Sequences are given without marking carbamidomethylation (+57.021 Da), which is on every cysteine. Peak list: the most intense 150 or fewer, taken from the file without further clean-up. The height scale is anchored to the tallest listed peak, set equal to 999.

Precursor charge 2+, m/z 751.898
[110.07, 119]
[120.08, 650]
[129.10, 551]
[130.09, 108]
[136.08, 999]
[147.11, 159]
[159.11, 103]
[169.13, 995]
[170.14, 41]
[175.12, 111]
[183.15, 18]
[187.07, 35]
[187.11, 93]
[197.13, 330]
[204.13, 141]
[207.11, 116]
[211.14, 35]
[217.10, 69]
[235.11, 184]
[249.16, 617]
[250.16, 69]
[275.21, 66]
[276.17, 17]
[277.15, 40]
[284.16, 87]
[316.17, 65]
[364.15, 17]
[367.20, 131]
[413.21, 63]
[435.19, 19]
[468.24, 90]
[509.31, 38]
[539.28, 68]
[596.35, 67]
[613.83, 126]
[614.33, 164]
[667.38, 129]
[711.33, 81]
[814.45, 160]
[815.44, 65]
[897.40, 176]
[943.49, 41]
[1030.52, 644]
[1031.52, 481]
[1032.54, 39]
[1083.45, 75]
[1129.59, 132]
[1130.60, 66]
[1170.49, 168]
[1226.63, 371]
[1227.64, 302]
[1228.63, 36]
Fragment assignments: imm F at 120.08, y1-H2O at 129.10, y1-NH3 at 130.09, imm Y at 136.08, y1 at 147.11, internal-VS-CO at 159.11, internal-PV-CO at 169.13, internal-PV-CO iso1 at 170.14, internal-IP-CO at 183.15, internal-VS at 187.11, internal-PV at 197.13, internal-IP at 211.14, a2 at 249.16, a2 iso1 at 250.16, y2 at 275.21, internal-FK at 276.17, b2 at 277.15, internal-PVS at 284.16, internal-SEF at 364.15, internal-SEFA at 435.19, y4 at 509.31, y5 at 596.35, y11 2+ at 613.83, y11 2+ iso1 at 614.33, y6 at 667.38, y7 at 814.45, y8 at 943.49, y9 at 1030.52, y9 iso1 at 1031.52, y10 at 1129.59, y10 iso1 at 1130.60, y11 at 1226.63, y11 iso1 at 1227.64
Peptide: YIPVSEFASSFKK
Estimated probability: 99%
Also possible: none in contention
Modified residues: none
Formula: C72H107N15O20
Explained intensity: 81%
Neutral mass: 1501.781 Da
Order not fixed by the main ion series: Y1-I2, S10-F11
Looks chimeric with: FSVSGEGEGDATYGK/2 at m/z 752.33, with y2 at 204.13, b2 at 235.11, y3 at 367.20, y4 at 468.24, y5 at 539.28, y7 at 711.33, y9 at 897.40, y11 at 1083.45, y12 at 1170.49

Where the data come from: The material is from Arabidopsis thaliana. Liquid-grown seedling roots treated with NAA; DTSSP crosslinking, microsome solubilisation in CHAPS, anti-GFP magnetic bead co-IP; short SDS-PAGE, in-gel trypsin digestion; C18 nanoLC 60 min gradient, Q Exactive HF, top-12 HCD. Sample conditions: strain: Col-0; material: roots; treatment: naphthyl acetic acid; dose: 5 µM; time: 3 days after treatment (17 days growth); medium: 0.3x Murashige and Skoog, 1% sucrose, liquid; extract: anti-GFP co-immunoprecipitation of crosslinked microsomes. The protein sample was treated with trypsin for digestion.